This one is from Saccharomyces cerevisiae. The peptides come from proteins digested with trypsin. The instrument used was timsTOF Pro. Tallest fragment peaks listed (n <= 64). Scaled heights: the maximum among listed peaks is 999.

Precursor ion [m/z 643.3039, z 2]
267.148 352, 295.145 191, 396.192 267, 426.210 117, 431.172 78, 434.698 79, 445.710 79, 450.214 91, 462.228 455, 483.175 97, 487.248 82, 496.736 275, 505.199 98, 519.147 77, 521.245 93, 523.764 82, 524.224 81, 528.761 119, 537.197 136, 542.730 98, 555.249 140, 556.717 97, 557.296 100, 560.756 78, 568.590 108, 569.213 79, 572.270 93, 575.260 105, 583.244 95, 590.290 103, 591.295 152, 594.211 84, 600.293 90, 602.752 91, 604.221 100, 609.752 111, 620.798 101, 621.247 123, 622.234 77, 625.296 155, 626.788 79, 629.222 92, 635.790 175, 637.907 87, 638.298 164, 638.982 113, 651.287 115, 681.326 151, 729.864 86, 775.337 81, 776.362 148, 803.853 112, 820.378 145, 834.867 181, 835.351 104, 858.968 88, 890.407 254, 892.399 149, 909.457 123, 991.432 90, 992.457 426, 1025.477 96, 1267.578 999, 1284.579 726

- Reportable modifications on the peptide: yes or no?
  No, nothing to report.

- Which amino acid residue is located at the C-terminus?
  The residue is lysine (K).

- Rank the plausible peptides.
    FFTNWQNNSK, confident, 99%

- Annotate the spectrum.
  267.148 a2 | 295.145 b2 | 396.192 b3 | 445.710 y7^2 | 462.228 y4 | 560.756 y9-H2O^2 | 572.270 y5-H2O | 590.290 y5 | 776.362 y6 | 890.407 y7

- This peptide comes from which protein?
  Vacuolar membrane protein PEP3 (PEP3, P27801), residues 587 to 596.

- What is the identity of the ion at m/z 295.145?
  m/z 295.145 = b2; the first 2 residues (FF), charge 1+.

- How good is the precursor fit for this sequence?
  That is an error of +3.5 ppm, since the calculated m/z is 643.3016.